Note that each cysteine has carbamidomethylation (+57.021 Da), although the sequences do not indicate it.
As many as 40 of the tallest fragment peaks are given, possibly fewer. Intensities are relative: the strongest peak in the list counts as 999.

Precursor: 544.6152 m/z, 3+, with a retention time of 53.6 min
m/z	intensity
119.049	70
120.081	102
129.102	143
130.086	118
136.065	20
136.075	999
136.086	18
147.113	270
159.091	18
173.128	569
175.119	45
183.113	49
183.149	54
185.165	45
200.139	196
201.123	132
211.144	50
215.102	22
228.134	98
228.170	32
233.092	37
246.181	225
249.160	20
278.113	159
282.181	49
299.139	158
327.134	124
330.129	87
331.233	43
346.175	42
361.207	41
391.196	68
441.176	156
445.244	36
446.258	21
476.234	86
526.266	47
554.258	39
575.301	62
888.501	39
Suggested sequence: YYNIIYNLVDDVK 0.99
Explained intensity: 68% | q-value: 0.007 | Measured neutral mass: 1630.824 Da | Order taken from the database: I5-L8
Assignments:
119.049	70	?
120.081	102	?
129.102	143	y1-H2O
130.086	118	y1-NH3
136.065	20	?
136.075	999	Imm-Y
136.086	18	?
147.113	270	y1
159.091	18	?
173.128	569	?
175.119	45	?
183.113	49	?
183.149	54	?
185.165	45	?
200.139	196	internal-NI-CO
201.123	132	?
211.144	50	?
215.102	22	internal-VD
228.134	98	internal-NI
228.170	32	y2-H2O
233.092	37	?
246.181	225	y2
249.160	20	?
278.113	159	internal-YN
282.181	49	?
299.139	158	a2
327.134	124	b2
330.129	87	internal-VDD
331.233	43	?
346.175	42	?
361.207	41	y3
391.196	68	internal-YNI
441.176	156	b3
445.244	36	?
446.258	21	?
476.234	86	y4
526.266	47	a4
554.258	39	b4
575.301	62	y5
888.501	39	?

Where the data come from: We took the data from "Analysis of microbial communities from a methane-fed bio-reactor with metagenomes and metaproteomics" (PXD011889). Microbial communities from a methane-fed bioreactor using selenate as the electron acceptor were studied to link community members to methane oxidation and selenate reduction. Metagenomes from biological replicates served as the protein database for metaproteomic detection of expressed proteins. Conditions of this sample: organism: bioreactor microbial community (Methylocystis, Pseudoxanthomonas, Meiothermus); treatment: methane with selenate as electron acceptor. Protease used: trypsin. The spectra come from Q Exactive Plus, and fragmentation was by HCD.